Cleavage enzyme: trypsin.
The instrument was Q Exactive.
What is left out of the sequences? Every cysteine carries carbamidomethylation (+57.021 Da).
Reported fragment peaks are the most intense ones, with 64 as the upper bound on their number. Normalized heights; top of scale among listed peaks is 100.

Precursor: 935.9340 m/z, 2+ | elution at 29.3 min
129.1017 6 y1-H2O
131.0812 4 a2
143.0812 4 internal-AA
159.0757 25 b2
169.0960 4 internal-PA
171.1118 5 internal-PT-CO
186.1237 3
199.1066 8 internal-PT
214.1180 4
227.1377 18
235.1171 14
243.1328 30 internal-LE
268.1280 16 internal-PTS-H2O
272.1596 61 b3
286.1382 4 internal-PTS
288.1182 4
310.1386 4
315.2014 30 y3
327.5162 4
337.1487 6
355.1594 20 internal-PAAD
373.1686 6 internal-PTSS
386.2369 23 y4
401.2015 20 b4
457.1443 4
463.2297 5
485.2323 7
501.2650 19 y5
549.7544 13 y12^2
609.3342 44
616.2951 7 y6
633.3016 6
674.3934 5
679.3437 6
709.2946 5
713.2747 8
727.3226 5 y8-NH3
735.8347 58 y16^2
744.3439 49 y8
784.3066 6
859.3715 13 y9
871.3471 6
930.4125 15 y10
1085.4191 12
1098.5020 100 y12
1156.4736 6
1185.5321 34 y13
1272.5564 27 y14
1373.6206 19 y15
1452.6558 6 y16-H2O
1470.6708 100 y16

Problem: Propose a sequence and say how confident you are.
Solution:
- SALEPTSSPAADGADDAPAK: 99%

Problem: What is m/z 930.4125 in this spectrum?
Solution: The identity of the m/z 930.4125 peak is y10: the last 10 residues (ADGADDAPAK), charge 1+.

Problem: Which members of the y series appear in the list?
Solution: y3, y4, y5, y6, y8, y9, y10, y12, y13, y14, y15 and y16.

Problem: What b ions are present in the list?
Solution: b2, b3 and b4.

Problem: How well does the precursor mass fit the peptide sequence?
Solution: The deviation from the calculated m/z of 935.9369 is -3.1 ppm.